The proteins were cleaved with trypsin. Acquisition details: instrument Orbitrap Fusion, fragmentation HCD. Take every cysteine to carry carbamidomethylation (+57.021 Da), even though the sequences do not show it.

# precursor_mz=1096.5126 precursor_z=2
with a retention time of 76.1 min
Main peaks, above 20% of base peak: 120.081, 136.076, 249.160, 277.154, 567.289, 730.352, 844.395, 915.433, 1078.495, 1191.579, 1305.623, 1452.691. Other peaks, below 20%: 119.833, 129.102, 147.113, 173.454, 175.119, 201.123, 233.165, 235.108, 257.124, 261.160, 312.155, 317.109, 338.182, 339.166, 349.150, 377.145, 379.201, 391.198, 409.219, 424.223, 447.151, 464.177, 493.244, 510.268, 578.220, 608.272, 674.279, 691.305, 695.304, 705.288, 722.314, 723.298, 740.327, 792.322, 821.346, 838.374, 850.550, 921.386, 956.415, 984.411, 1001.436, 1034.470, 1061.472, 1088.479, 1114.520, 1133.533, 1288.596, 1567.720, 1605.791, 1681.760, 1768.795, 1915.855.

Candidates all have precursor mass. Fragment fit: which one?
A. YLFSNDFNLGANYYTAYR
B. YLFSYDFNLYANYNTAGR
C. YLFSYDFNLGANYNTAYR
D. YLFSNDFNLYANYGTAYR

D. Matched fragment ions of the b and y series: 17 for A, 6 for B, 9 for C and 21 for D.

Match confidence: 0.99
What each peak is: [(120.081, "F immonium"), (136.076, "Y immonium"), (175.119, "y1"), (233.165, "internal LF-CO"), (235.108, "internal FS"), (249.160, "a2"), (261.160, "internal LF"), (277.154, "b2"), (317.109, "internal SND"), (338.182, "y2"), (349.150, "internal FSN"), (377.145, "internal NDF"), (391.198, "internal NLY"), (409.219, "y3"), (424.223, "b3"), (464.177, "internal FSND"), (493.244, "b4-H2O"), (510.268, "y4"), (567.289, "y5"), (608.272, "b5-NH3"), (722.314, "b6-H2O"), (723.298, "b6-NH3"), (730.352, "y6"), (740.327, "b6"), (844.395, "y7"), (915.433, "y8"), (984.411, "b8-NH3"), (1001.436, "b8"), (1061.472, "y9-NH3"), (1078.495, "y9"), (1114.520, "b9"), (1191.579, "y10"), (1288.596, "y11-NH3"), (1305.623, "y11"), (1452.691, "y12"), (1567.720, "y13"), (1681.760, "y14"), (1768.795, "y15"), (1915.855, "y16")]